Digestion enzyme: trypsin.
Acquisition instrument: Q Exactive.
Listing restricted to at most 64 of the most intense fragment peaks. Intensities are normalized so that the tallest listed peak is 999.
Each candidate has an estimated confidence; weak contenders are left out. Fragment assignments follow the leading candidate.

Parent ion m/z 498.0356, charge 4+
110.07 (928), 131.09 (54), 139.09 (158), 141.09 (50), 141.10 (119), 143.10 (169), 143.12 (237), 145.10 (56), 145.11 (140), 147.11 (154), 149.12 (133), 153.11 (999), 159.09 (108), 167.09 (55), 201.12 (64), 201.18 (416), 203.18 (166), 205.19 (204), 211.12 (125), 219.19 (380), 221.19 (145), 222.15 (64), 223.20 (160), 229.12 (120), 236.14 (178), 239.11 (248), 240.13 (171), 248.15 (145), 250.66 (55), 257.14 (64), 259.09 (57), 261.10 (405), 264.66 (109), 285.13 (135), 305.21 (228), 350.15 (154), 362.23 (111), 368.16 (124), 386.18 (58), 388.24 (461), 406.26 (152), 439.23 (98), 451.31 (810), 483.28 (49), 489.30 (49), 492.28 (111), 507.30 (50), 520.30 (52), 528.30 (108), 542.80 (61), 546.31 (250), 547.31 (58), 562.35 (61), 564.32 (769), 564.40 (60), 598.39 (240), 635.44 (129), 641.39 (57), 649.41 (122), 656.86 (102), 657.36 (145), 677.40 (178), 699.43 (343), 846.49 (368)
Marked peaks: 451.31 [y1 +K[iTRAQ8plex]], 598.39 [y2 +F], 699.43 [y3 +T], 846.49 [y4 +F], 492.28 [y5++ +H], 542.80 [y6++ +T], 656.86 [y8++ +VE], 406.26 [b1 +[iTRAQ8plex]-T], 507.30 [b2 +T], 564.32 [b3 +G], 677.40 [b4 +I], 483.28 [y5-H2O++], 489.30 [b2-H2O], 546.31 [b3-H2O], 649.41 [a4], 368.16 [internal ETH], 386.18 [internal THF], 110.07 [H immonium], 305.21 [intact tag], 657.36 [y8++ iso1]
Peptide matches: {"[iTRAQ8plex]-TTGIVETHFTFK[iTRAQ8plex]": "firm"}
Elemental formula: C78[13C]14H145N21[15N]2O25; Calculated monoisotopic mass: 1988.1192 Da; Backbone bonds with an ion: 10 of 11